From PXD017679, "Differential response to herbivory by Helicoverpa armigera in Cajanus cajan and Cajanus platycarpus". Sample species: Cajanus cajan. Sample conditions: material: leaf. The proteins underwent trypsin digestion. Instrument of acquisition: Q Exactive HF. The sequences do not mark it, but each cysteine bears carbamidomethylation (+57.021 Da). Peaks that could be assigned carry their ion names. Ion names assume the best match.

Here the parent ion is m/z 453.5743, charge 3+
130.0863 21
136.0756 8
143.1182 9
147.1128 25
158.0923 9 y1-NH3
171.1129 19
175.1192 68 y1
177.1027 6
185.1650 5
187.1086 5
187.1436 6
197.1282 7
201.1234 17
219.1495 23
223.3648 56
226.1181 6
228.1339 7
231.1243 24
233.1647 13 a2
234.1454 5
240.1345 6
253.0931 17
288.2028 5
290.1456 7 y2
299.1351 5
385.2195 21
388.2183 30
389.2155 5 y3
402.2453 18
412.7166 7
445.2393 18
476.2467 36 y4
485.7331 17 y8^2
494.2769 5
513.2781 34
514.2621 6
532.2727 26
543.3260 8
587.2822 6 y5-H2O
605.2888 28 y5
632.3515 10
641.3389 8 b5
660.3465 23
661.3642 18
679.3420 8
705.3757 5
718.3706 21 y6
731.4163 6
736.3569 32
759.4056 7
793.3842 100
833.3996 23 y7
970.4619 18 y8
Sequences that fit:
1) FLKHDLESVDR - 99%
Modifications: none; Chemical formula: C60H95N17O19; Intensity explained: 28%; Bonds covered: 8 of 10; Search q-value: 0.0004; Protein: Purple acid phosphatase (KK1_020667, A0A151UAS9); Measured neutral mass: 1357.701 Da; Stretches of unproven order: F1-K3